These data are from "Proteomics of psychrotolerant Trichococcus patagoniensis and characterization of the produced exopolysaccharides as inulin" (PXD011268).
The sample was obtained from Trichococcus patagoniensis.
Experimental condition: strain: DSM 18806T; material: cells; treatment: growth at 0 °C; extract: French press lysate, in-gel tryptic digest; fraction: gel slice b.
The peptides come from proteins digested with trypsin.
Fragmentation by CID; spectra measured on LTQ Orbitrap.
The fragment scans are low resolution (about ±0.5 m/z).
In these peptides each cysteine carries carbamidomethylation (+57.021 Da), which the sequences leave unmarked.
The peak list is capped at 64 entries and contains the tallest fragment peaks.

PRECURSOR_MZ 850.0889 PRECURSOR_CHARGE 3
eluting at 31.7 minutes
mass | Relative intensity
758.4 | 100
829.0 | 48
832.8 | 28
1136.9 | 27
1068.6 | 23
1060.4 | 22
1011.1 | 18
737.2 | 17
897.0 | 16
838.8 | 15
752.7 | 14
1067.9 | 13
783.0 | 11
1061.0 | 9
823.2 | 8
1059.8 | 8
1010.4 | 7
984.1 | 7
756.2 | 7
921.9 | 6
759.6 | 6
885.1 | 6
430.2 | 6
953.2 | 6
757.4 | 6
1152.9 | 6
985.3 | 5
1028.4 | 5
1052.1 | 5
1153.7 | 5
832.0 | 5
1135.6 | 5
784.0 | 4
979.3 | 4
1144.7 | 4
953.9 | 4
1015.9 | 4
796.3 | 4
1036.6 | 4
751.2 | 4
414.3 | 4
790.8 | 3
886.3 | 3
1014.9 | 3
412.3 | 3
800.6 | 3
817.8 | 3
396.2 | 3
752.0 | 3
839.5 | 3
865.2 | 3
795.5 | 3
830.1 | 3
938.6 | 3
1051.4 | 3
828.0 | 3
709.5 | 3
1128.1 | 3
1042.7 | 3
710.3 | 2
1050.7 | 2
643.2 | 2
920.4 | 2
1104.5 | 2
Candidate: YIHDNLEVPIERVDYM[Oxidation]DVSPK
Assignment confidence: very likely
Elemental formula: C113H174N28O37S
Mass error: +5.2 ppm
Share of listed intensity explained: 49%
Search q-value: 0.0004
Precursor neutral mass: 2547.245 Da
Residues the ladder does not order: Y1-I2, P9-D17, V18-S19, P20-K21
Matched peaks:
| m/z | ion |
|---|---|
| 430.2 | y4 |
| 643.2 | b5 |
| 756.2 | b6 |
| 758.4 | y19+++ |
| 783.0 | y13++ |
| 823.2 | y14-H2O++ |
| 832.8 | y14++ |
| 838.8 | b14-NH3++ or b14-H2O++ |
| 885.1 | b7 |
| 886.3 | b7 isotope |
| 897.0 | y15++ |
| 1010.4 | y17++ |
| 1060.4 | b17++ |
| 1067.9 | y18++ |
| 1136.9 | y19++ |
| 1152.9 | b19++ |